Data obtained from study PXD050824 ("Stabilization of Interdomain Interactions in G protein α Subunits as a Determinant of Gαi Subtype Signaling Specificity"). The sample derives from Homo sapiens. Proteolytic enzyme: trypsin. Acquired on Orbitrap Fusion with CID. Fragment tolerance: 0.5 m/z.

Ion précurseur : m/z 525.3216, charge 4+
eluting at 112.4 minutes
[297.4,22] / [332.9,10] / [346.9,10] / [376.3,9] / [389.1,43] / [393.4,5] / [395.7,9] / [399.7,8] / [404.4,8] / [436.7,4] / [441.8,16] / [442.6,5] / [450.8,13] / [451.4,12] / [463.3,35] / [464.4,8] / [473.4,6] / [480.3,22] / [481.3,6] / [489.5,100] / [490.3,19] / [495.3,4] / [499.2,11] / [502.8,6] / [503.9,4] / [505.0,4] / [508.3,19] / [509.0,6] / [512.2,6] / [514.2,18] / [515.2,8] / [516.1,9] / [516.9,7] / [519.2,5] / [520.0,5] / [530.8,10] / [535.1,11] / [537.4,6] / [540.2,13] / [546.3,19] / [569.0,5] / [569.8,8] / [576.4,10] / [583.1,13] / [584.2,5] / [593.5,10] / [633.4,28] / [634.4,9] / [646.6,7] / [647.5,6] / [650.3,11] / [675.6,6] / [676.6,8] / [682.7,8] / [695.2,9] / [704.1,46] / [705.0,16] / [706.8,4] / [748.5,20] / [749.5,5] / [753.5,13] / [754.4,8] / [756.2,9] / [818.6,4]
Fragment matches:
- 376.3: y1 +K[+229.1629]
- 463.3: y2 +S
- 576.4: y3 +L
- 633.4: y4 +G
- 748.5: y5 +N[+0.9840]
- 646.6: y7^2 +K[+229.1629]W
- 704.1: y8^2 +D
- 480.3: b2 +[+229.1629]-IH
- 593.5: b3 +L
- 297.4: b3^2
- 346.9: b4^2 +V
- 583.1: b6^2 +DK[+229.1629]
- 389.1: b6^3
- 489.5: b8^3 +WN[+0.9840]
- 818.6: b10^2 +GL
- 464.4: y2 13C
- 481.3: b2 13C
- 634.4: y4 13C
- 749.5: y5 13C
Peptide call: [+229.1629]-IHLVDK[+229.1629]WN[+0.9840]GLSK[+229.1629] (high, 98%)
Modified residues: a TMT 6/10/11-plex tag on the N-terminus, a TMT 6/10/11-plex tag on K6, deamidation on N8 and a TMT 6/10/11-plex tag on K12
Calculated mass: 2097.2555 Da
Bond coverage: 10 of 11
From protein: Scavenger receptor class B member 1 (SCARB1, Q8WTV0)
Position in protein: 231-242
Measured neutral mass: 2097.257 Da
Residues the ladder does not order: I1-H2